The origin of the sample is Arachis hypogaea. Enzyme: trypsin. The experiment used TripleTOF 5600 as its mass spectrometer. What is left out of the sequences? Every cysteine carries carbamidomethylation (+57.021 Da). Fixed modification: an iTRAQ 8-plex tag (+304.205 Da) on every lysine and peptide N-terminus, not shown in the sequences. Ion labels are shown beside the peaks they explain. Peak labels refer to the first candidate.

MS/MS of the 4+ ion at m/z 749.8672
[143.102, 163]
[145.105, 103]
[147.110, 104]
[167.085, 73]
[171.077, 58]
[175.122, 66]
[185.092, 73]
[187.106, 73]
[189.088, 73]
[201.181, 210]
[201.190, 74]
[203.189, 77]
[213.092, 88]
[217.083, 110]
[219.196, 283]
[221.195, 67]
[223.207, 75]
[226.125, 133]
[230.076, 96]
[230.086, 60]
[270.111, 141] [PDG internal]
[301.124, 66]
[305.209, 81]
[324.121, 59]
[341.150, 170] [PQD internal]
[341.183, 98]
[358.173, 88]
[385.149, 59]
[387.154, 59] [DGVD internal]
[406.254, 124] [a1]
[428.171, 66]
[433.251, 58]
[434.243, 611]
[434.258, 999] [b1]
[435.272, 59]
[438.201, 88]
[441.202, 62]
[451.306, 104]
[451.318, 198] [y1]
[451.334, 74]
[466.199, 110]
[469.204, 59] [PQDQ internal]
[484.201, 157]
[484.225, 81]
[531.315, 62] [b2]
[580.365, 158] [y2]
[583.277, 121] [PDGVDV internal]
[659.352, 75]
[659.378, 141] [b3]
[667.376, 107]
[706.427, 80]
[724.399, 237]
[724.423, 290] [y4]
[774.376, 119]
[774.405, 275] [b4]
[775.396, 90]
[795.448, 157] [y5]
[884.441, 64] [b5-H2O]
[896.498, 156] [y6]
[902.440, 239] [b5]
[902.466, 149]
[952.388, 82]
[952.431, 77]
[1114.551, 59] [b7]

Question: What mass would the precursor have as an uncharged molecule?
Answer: Evaluating 4 × (m/z − 1.00728) gives 2995.440 Da.

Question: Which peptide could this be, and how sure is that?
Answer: EPQDQPDGVDVNNATSETAGSEK
Conf.: near certain
Competing matches: none in contention